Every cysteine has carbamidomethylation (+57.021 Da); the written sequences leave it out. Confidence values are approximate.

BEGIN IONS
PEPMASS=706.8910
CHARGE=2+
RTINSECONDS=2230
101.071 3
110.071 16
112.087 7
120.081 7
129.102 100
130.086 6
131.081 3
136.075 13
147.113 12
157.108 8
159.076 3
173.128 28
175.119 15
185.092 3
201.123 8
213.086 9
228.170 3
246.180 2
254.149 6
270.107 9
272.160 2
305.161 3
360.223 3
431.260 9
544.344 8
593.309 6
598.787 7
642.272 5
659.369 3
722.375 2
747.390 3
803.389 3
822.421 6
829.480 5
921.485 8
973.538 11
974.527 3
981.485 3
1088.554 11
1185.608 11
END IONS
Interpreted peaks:
147.113 → y1
246.180 → y2
360.223 → y3
431.260 → y4
544.344 → y5
659.369 → y6
829.480 → y8
973.538 → y10
1088.554 → y11
1185.608 → y12
593.309 → y12^2+
228.170 → b2
129.102 → y1-H2O
130.086 → y1-NH3
270.107 → int. PDG
Best hit: VKPDGSGIDLANVK
ID confidence: high, 99%
Alternatives: n/a
Calculated monoisotopic mass: 1411.7671 Da; Error: +0.3 ppm; Explained intensity: 53%; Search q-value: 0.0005; Residues whose order the peaks leave open: V1-K2, G5-S6, G7-I8

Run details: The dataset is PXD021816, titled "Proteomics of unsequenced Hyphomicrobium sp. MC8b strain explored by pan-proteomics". The sample derives from Hyphomicrobium sp. MC8b. Recorded for this sample: strain: MC8b; material: cells; medium: mineral minimal medium; time: exponential phase; genome: PRJEB40967. Peptides were generated by digestion with trypsin. Instrument of acquisition: Q Exactive HF.